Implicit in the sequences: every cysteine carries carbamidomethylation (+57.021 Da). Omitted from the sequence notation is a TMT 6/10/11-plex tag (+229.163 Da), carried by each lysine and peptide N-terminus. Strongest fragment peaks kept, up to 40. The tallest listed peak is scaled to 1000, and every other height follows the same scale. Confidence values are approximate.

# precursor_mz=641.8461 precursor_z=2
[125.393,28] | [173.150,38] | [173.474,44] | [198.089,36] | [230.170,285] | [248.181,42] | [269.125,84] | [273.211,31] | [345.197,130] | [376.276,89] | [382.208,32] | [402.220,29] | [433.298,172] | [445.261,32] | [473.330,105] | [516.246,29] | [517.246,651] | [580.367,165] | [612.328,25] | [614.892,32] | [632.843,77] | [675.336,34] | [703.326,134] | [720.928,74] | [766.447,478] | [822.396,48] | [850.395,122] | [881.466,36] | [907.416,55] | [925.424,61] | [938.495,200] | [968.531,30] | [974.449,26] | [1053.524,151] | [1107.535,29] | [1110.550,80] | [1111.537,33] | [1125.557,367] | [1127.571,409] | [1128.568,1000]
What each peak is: cleaved tag = 230.170 | b1 = 345.197 | y1 = 376.276 | b2 = 402.220 | y2 = 433.298 | b3 = 517.246 | y3 = 580.367 | prec-H2O(2+) = 632.843 | b4 = 703.326 | y4 = 766.447 | a5 = 822.396 | b5 = 850.395 | y5 = 881.466 | b6 = 907.416 | y6 = 938.495
Peptide: DGDWFGK (near certain, 99%)
Elemental formula: C54[13C]8H89N11[15N]2O16
Monoisotopic mass: 1281.6759 Da
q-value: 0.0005

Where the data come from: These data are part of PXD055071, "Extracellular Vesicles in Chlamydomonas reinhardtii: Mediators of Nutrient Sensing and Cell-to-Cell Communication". The sample originates from Chlamydomonas reinhardtii. The sample: material: extracellular vesicles from culture medium. Digestion protease: trypsin. Mass spectrometer: Orbitrap Fusion. Fragmentation method: HCD.